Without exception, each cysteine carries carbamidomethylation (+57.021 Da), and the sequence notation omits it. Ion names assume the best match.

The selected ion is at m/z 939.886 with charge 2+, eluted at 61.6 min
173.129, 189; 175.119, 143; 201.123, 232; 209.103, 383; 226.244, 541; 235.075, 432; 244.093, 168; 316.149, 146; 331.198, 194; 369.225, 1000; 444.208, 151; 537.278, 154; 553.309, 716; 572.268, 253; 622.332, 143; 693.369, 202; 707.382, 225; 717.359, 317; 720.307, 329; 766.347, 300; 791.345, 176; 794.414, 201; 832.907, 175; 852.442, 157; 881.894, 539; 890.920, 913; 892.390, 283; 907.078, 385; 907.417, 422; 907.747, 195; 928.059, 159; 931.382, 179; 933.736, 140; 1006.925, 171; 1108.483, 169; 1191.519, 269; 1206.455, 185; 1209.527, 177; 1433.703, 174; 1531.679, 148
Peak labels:
175.12	y1+ +R
369.23	y3+ +PP
553.31	y5+ +PS
720.31	y6+ +S[+79.9663]
791.35	y7+ +A
892.39	y8+ +T
1206.46	y10+ +S[+79.9663]F
201.12	b2+ +SL
316.15	b3+ +D
444.21	b4+ +Q
572.27	b5+ +Q
622.33	y6-H3PO4+
693.37	y7-H3PO4+
794.41	y8-H3PO4+
1108.48	y10-H3PO4+
1209.53	y11-H3PO4+
173.13	a2+
244.09	internal-DQ
Proposed sequence: SLDQQTS[+79.9663]FTAS[+79.9663]PSPPR (95%)
Chemical formula: C73H117N21O33P2
Calculated mass: 1877.7598 Da
Intensity explained: 43%
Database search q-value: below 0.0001
Observed mass: 1877.757 Da
Residues whose order the peaks leave open: S1-L2, S7-F8, P12-S13

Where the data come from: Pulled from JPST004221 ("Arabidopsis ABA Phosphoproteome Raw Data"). Sample organism: Arabidopsis thaliana. Sample conditions: strain: Col-0; genotype: wild type; material: root; treatment: abscisic acid (ABA); dose: 50 µM; time: 0 min; extract: phosphopeptide enrichment (HAMMOC). The proteins had been digested by trypsin. Instrument used: Q Exactive. Fragmentation used: HCD.